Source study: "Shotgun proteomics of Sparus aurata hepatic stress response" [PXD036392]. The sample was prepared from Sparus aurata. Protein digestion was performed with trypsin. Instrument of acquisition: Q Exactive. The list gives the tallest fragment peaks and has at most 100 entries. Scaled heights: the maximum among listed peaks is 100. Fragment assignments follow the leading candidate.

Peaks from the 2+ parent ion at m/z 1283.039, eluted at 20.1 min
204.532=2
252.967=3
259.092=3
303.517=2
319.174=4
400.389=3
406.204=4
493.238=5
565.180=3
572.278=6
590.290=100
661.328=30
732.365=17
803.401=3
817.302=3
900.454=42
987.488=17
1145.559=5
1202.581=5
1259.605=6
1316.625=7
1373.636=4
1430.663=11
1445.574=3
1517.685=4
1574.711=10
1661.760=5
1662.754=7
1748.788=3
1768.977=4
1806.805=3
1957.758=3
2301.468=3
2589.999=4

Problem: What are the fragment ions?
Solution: 319.174 y3, 406.204 y4, 493.238 y5, 590.290 y6, 661.328 y7, 732.365 y8, 803.401 y9, 900.454 y10, 987.488 y11, 1145.559 y13, 1202.581 y14, 1259.605 y15, 1316.625 y16, 1373.636 y17, 1430.663 y18, 1517.685 y19, 1574.711 y20, 1661.760 y21, 1748.788 y22, 259.092 b2, 817.302 b10, 572.278 y6-H2O, 1957.758 b26-H2O, 1662.754 y21 iso1

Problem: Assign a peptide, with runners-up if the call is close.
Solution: EEEGSGGGGGSSGSGGGGGGTSPAAAPSSGSR 0.99